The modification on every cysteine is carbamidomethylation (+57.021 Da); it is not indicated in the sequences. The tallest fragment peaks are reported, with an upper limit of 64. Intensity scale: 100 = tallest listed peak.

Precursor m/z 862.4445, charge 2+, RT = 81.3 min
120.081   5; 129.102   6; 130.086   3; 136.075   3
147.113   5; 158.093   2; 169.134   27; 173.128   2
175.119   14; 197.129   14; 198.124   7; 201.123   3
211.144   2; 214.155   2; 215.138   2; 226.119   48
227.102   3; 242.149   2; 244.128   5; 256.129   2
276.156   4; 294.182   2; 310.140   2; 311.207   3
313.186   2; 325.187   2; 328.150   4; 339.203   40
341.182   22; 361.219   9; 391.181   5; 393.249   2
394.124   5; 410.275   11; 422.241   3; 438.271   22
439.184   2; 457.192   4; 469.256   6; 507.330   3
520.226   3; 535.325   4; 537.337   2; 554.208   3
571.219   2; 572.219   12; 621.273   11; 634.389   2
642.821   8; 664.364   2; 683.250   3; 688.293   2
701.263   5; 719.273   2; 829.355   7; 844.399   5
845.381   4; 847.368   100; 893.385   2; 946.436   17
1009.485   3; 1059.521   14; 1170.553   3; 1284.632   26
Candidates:
1) (+43.01)-SLPVPQLVPETEDEK 99%
Molecular formula: C75H122N18O28 | Calculated monoisotopic mass: 1722.8676 Da | Mass error: +4.0 ppm | Explained intensity: 80% | From protein: Cytosolic acyl coenzyme A thioester hydrolase (ACOT7, O00154) | Protein's organism: Homo sapiens | Measured neutral mass: 1722.874 Da | Residues whose order the peaks leave open: S1-L2, P5-Q6, P9-E10
Ions assigned:
129.102: y1-H2O
130.086: y1-NH3
147.113: y1
169.134: internal PV-CO
197.129: internal PV
211.144: internal LP
214.155: internal QL-CO
226.119: b2-H2O
227.102: internal PE
242.149: internal QL
244.128: b2
276.156: y2
294.182: internal PVP
310.140: internal PET-H2O
313.186: a3
325.187: internal VPQ
328.150: internal PET
339.203: internal PQL
341.182: b3
391.181: y3
422.241: b4-H2O
438.271: internal VPQL
457.192: internal PETE
520.226: y4
535.325: internal PVPQL
572.219: internal PETED
621.273: y5
634.389: internal PVPQLV
642.821: y11++
664.364: internal PQLVPE
701.263: internal PETEDE
829.355: y7-H2O
847.368: y7
946.436: y8
1059.521: y9
1170.553: y10-NH3
1284.632: y11

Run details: Source species: Homo sapiens. Experimental condition: clinical group: histologically normal; time: fetal; material: brain; extract: basic reversed-phase peptide fractionation; method: basic reversed-phase fractionation, LTQ Orbitrap Elite; fraction: 09. Protein cleavage by trypsin. Fragmented using HCD.